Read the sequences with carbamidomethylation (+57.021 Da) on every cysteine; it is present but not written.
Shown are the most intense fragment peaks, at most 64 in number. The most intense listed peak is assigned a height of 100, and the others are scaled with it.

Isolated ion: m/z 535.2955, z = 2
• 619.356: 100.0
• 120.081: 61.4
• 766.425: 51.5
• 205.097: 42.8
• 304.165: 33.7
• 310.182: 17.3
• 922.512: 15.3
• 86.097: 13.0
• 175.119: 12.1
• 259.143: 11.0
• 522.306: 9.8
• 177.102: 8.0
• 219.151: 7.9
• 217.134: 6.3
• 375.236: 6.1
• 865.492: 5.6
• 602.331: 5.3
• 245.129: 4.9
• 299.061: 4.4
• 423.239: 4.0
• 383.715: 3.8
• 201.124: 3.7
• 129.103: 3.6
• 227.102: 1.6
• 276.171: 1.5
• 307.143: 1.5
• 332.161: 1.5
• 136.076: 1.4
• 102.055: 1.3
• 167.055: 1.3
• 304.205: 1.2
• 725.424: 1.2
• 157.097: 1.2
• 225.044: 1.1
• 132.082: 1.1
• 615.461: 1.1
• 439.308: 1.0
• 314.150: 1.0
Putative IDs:
1. FGVFPFSLR, very strong, 99%
Formula: C54H76N12O11 | Error: +0.7 ppm | Cleavages seen: 7 of 8 | Observed mass: 1068.576 Da | Order taken from the database: S7-L8
Interpreted peaks: 619.356 y5, 120.081 F immonium, 766.425 y6, 205.097 b2, 304.165 b3, 310.182 y5²⁺, 922.512 y8, 86.097 L/I immonium, 175.119 y1, 522.306 y4, 177.102 a2, 217.134 internal FP-CO, 375.236 y3, 865.492 y7, 602.331 y5-NH3, 245.129 internal FP, 383.715 y6²⁺, 201.124 internal SL, 129.103 internal GV-CO, 276.171 a3, 332.161 internal PFS, 157.097 internal GV, 314.150 internal PFS-H2O

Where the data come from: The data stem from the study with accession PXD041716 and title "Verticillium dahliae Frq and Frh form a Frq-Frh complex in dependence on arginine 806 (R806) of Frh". Origin (species): Verticillium dahliae JR2. Protease for the digest: trypsin. Mass spectrometer used: Q Exactive HF. The software merged each recognised isotope cluster into one peak at charge 1.